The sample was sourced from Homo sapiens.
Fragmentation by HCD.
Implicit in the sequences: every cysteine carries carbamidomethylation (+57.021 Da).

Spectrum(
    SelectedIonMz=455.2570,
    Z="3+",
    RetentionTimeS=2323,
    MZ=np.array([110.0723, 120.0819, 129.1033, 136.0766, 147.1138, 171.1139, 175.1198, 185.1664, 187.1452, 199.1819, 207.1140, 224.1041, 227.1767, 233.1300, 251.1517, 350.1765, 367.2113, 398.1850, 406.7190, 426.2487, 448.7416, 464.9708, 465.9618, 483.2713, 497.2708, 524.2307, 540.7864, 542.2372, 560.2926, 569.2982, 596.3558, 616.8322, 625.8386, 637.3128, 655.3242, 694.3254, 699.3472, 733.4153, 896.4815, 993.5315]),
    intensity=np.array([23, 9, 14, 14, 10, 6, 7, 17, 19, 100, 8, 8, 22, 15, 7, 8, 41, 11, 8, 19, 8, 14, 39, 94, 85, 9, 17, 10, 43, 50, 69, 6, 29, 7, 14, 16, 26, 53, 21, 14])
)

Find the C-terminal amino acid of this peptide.
R = arginine.

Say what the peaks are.
175.1198 [y1] | 426.2487 [y4] | 483.2713 [y5] | 596.3558 [y6] | 733.4153 [y7] | 367.2113 [y7(2+)] | 896.4815 [y8] | 448.7416 [y8(2+)] | 993.5315 [y9] | 497.2708 [y9(2+)] | 540.7864 [y10(2+)] | 569.2982 [y11(2+)] | 625.8386 [y12(2+)] | 227.1767 [b2] | 560.2926 [y11-18(2+)] | 616.8322 [y12-18(2+)] | 199.1819 [a2] | 171.1139 [int. LG] | 251.1517 [int. HL] | 398.1850 [int. PYH] | 110.0723 [imm H] | 136.0766 [imm Y]

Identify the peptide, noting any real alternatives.
#1 LLGSPYHLGPGPR (prob. 99%)

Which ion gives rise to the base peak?
The signal at m/z 199.1819 is annotated a2: the first 2 residues (LL), charge 1+, minus CO.